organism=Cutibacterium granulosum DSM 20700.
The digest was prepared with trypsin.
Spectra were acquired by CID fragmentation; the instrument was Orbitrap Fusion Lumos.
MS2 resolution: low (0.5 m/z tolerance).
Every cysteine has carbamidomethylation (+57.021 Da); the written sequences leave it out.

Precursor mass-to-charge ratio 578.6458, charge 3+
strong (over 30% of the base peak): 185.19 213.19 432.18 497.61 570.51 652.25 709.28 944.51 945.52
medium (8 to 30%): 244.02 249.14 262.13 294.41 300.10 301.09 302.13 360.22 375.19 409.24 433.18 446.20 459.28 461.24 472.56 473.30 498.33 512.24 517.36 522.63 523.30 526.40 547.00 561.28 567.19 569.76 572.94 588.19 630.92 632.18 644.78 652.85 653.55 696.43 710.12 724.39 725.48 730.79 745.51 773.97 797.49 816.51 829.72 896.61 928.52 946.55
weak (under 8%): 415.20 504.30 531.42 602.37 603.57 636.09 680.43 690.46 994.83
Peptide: STENPLVPAIHEALSR
Estimated probability: 0.99
Could also be: none close
Modified residues: none
Chemical formula: C75H124N22O25
Calculated mass: 1732.9108 Da
Intensity explained: 32%
Backbone bonds with an ion: 9 of 15
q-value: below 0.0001
Observed mass: 1732.916 Da
Labelled peaks: 262.13: y2, 300.10: b3-H2O, 375.19: y3, 415.20: b4-NH3, 432.18: b4, 433.18: b4 isotope, 446.20: y4, 497.61: y9++, 512.24: b5-NH3 or b10++, 547.00: y10++, 572.94: precursor-H2O+++, 603.57: y11++, 636.09: b12-H2O++, 644.78: b12++, 652.25: y12++, 680.43: b13++, 709.28: y13++, 724.39: b7-NH3, 896.61: y8